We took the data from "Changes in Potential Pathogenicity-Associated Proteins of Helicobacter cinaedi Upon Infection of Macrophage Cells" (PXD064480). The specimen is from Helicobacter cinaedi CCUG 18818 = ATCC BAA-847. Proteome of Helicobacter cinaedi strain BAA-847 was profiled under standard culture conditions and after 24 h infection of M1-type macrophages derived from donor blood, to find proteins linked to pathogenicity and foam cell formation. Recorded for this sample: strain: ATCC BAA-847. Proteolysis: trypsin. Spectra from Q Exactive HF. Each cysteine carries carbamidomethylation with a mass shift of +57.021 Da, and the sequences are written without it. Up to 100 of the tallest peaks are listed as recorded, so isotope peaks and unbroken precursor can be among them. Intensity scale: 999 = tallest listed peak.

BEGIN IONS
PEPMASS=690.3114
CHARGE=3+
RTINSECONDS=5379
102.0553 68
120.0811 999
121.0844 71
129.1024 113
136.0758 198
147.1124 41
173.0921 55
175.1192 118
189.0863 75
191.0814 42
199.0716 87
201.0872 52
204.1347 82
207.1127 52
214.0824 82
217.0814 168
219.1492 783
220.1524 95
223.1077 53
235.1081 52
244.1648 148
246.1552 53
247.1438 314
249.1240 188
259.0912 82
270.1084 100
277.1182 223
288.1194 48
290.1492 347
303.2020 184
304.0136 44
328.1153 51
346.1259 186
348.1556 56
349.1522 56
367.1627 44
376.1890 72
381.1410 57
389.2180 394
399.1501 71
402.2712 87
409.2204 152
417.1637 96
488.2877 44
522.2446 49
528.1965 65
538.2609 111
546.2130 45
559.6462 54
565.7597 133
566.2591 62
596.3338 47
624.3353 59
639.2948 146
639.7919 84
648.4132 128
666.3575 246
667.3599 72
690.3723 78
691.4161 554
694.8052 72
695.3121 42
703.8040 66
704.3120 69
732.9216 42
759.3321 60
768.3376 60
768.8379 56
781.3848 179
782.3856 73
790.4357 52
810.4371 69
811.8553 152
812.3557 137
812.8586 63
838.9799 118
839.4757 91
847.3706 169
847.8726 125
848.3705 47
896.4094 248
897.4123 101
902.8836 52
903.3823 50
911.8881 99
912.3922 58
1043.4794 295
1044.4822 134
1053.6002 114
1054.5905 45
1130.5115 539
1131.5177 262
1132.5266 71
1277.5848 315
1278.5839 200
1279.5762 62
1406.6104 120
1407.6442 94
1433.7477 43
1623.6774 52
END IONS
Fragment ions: 102.06 immonium E | 120.08 immonium F | 121.08 immonium F isotope | 136.08 immonium Y | 173.09 int. EA-CO | 175.12 y1 | 189.09 int. SE-CO | 199.07 int. SE-H2O | 201.09 int. EA | 207.11 int. FS-CO | 217.08 int. SE | 219.15 a2 | 220.15 a2 isotope | 235.11 int. FS | 246.16 y2 | 247.14 b2 | 249.12 int. FE-CO | 259.09 int. EE | 270.11 int. EAS-H2O | 277.12 int. FE | 288.12 int. EAS | 328.12 int. SEE-H2O | 346.13 int. SEE | 348.16 int. FEA | 376.19 b3 | 409.22 y3 | 417.16 int. EASE | 522.24 y8^2 | 538.26 y4 | 565.76 y9^2 | 566.26 y9^2 isotope | 639.29 y10^2 | 639.79 y10^2 isotope | 666.36 y5 | 667.36 y5 isotope | 694.81 y11-H2O^2 | 695.31 y11-H2O^2 isotope | 759.33 y12-H2O^2 | 768.34 y12^2 | 768.84 y12^2 isotope | 781.38 y6 | 782.39 y6 isotope | 811.86 y13^2 | 812.36 y13^2 isotope | 812.86 y13^2 2nd isotope | 847.37 y14^2 | 847.87 y14^2 isotope | 848.37 y14^2 2nd isotope | 896.41 y7 | 897.41 y7 isotope | 902.88 y15-H2O^2 | 903.38 y15-H2O^2 isotope | 911.89 y15^2 | 912.39 y15^2 isotope | 1043.48 y8 | 1044.48 y8 isotope | 1130.51 y9 | 1131.52 y9 isotope | 1132.53 y9 2nd isotope | 1277.58 y10 | 1278.58 y10 isotope | 1279.58 y10 2nd isotope | 1406.61 y11
Suggested sequence: VFEASEEFSFDDKEYAR (0.99)
Elemental formula: C93H129N21O33 | Calculated mass: 2067.9062 Da | Intensity explained: 71%